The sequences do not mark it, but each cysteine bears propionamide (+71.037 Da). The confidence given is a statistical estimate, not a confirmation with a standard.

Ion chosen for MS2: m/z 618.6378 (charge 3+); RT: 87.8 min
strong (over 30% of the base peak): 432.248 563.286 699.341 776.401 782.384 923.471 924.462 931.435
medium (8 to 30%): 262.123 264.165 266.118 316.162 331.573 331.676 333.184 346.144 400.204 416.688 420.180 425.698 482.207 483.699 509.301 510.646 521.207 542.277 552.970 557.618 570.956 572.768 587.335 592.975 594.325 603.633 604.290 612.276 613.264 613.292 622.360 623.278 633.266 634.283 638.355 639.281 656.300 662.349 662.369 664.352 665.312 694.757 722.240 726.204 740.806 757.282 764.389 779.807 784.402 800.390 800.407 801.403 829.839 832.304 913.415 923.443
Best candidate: VPQSICTMFNVMVDAK (very strong, 99%)
Formula: C80H132N20O24S3 | Error: +1.6 ppm | Bond coverage: 8 of 15 | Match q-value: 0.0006 | Species: Homo sapiens | Measured neutral mass: 1852.892 Da
Ion assignments:
432.248	y4
563.286	y5
662.349	y6
331.676	y6++
776.401	y7
923.471	y8
665.312	y11++
699.341	b6
800.390	b7
931.435	b8
656.300	y11-H2O++
782.384	b7-H2O
913.415	b8-H2O
346.144	internal-MVD

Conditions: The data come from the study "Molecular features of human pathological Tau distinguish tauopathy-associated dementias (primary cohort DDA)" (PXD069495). Sample from Homo sapiens. Sample conditions: material: cerebral cortex; clinical group: chronic traumatic encephalopathy; extract: sarkosyl-insoluble fraction. The proteins had been digested by trypsin. Instrument = timsTOF Pro.